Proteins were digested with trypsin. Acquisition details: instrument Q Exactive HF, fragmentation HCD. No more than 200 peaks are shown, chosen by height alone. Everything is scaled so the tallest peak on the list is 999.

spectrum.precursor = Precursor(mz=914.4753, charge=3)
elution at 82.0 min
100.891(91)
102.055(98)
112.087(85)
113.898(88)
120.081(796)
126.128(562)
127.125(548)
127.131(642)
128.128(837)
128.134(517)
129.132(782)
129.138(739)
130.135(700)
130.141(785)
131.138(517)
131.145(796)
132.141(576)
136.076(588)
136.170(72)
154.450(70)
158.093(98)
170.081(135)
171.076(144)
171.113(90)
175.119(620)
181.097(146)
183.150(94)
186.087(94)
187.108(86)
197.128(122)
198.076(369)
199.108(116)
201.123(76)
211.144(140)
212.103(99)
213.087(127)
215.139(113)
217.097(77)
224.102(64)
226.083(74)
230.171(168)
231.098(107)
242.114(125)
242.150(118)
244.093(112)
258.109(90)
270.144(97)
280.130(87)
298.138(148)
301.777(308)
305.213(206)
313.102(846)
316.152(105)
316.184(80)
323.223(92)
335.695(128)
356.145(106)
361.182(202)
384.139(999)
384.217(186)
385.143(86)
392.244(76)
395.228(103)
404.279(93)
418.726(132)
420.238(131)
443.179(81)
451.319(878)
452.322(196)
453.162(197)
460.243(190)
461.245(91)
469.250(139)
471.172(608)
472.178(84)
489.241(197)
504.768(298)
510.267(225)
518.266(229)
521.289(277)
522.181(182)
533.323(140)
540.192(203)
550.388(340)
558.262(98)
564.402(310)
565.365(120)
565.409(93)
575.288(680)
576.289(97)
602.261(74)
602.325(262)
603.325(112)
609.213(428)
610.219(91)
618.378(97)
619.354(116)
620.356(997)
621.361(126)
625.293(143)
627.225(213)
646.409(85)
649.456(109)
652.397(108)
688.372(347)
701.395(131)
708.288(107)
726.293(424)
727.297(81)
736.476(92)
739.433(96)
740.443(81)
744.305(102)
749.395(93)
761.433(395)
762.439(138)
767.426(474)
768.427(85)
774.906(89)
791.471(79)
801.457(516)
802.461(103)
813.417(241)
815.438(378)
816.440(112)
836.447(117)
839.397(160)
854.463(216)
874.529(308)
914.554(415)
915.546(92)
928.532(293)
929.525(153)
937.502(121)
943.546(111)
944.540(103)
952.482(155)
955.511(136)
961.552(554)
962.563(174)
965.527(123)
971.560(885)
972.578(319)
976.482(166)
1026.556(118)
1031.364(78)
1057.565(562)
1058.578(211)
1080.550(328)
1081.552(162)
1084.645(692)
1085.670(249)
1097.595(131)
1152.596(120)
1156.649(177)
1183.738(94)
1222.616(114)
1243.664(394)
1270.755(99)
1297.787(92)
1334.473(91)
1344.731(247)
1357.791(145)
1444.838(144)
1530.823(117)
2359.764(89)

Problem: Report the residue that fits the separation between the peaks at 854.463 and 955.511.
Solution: The gap amounts to 101.048; the matching residue is threonine (T) at residue mass 101.048.

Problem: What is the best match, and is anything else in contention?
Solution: [+304.2071]-SEVFSTAADGQTSVEINVLQGER
Chance of being right: 0.90

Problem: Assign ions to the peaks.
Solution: 175.119 -> y1+; 361.182 -> y3+; 181.097 -> y3++; 489.241 -> y4+; 602.325 -> y5+; 701.395 -> y6+; 815.438 -> y7+; 928.532 -> y8+; 1057.565 -> y9+; 1156.649 -> y10+; 1243.664 -> y11+; 1344.731 -> y12+; 392.244 -> b1+; 521.289 -> b2+; 620.356 -> b3+; 767.426 -> b4+; 854.463 -> b5+; 955.511 -> b6+; 1026.556 -> b7+; 1097.595 -> b8+; 158.093 -> y1-NH3+; 836.447 -> b5-H2O+; 937.502 -> b6-H2O+; 739.433 -> a4+; 244.093 -> internal-ADG; 258.109 -> internal-AAD; 298.138 -> internal-SVE-H2O; 316.152 -> internal-SVE; 102.055 -> imm(E); 112.087 -> imm(R-NH3); 120.081 -> imm(F); 305.213 -> intact tag; 126.128 -> reporter; 127.125 -> reporter; 127.131 -> reporter; 128.128 -> reporter; 128.134 -> reporter; 129.132 -> reporter; 129.138 -> reporter; 130.135 -> reporter; 130.141 -> reporter; 131.138 -> reporter; 131.145 -> reporter; 132.141 -> reporter; 603.325 -> y5+ isotope; 621.361 -> b3+ isotope; 768.427 -> b4+ isotope; 816.440 -> y7+ isotope